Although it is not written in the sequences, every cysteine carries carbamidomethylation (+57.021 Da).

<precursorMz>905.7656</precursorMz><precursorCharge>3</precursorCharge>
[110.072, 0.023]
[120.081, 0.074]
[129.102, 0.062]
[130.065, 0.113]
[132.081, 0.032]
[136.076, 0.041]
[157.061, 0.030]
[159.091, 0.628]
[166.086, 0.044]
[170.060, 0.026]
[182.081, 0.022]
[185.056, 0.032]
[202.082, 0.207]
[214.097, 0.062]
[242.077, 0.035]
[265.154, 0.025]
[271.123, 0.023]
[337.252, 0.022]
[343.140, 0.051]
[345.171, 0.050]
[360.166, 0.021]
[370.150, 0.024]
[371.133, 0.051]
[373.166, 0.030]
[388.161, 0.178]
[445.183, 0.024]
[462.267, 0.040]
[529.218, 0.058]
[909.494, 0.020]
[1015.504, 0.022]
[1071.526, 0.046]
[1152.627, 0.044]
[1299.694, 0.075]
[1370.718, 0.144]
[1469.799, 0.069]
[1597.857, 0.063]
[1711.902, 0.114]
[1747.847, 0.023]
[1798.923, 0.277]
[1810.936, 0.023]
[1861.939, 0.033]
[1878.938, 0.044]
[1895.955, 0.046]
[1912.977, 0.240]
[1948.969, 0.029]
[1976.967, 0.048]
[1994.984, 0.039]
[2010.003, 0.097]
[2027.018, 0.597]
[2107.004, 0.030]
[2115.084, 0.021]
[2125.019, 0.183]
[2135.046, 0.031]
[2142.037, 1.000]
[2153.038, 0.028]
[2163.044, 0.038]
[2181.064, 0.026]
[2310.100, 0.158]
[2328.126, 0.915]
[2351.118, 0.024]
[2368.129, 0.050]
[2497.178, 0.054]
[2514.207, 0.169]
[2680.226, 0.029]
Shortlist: {"SNWWDNNSNQVAFSRGNRGFIVF": 0.99}
Mods: none; Molecular formula: C122H171N37O35; Error: +0.4 ppm; Matched intensity: 80%; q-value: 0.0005; Neutral mass: 2714.275 Da
Marked peaks:
[110.072, 0.023] [n/a]
[120.081, 0.074] [Imm-F]
[129.102, 0.062] [n/a]
[130.065, 0.113] [n/a]
[132.081, 0.032] [n/a]
[136.076, 0.041] [n/a]
[157.061, 0.030] [n/a]
[159.091, 0.628] [Imm-W]
[166.086, 0.044] [y1]
[170.060, 0.026] [n/a]
[182.081, 0.022] [n/a]
[185.056, 0.032] [b2-NH3]
[202.082, 0.207] [b2]
[214.097, 0.062] [n/a]
[242.077, 0.035] [n/a]
[265.154, 0.025] [y2]
[271.123, 0.023] [n/a]
[337.252, 0.022] [n/a]
[343.140, 0.051] [n/a]
[345.171, 0.050] [WW-CO internal]
[360.166, 0.021] [a3]
[370.150, 0.024] [b3-H2O]
[371.133, 0.051] [b3-NH3]
[373.166, 0.030] [WW internal]
[388.161, 0.178] [b3]
[445.183, 0.024] [n/a]
[462.267, 0.040] [n/a]
[529.218, 0.058] [n/a]
[909.494, 0.020] [y8]
[1015.504, 0.022] [n/a]
[1071.526, 0.046] [y19++]
[1152.627, 0.044] [y10]
[1299.694, 0.075] [y11]
[1370.718, 0.144] [n/a]
[1469.799, 0.069] [y13]
[1597.857, 0.063] [y14]
[1711.902, 0.114] [y15]
[1747.847, 0.023] [n/a]
[1798.923, 0.277] [y16]
[1810.936, 0.023] [n/a]
[1861.939, 0.033] [n/a]
[1878.938, 0.044] [n/a]
[1895.955, 0.046] [y17-NH3]
[1912.977, 0.240] [y17]
[1948.969, 0.029] [n/a]
[1976.967, 0.048] [n/a]
[1994.984, 0.039] [n/a]
[2010.003, 0.097] [y18-NH3]
[2027.018, 0.597] [y18]
[2107.004, 0.030] [n/a]
[2115.084, 0.021] [n/a]
[2125.019, 0.183] [y19-NH3]
[2135.046, 0.031] [n/a]
[2142.037, 1.000] [y19]
[2153.038, 0.028] [n/a]
[2163.044, 0.038] [n/a]
[2181.064, 0.026] [n/a]
[2310.100, 0.158] [y20-H2O]
[2328.126, 0.915] [y20]
[2351.118, 0.024] [n/a]
[2368.129, 0.050] [n/a]
[2497.178, 0.054] [y21-NH3]
[2514.207, 0.169] [y21]
[2680.226, 0.029] [n/a]

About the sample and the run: The sample derives from Mus musculus. No protease digestion was performed before the peptides were measured. The data come from Q Exactive.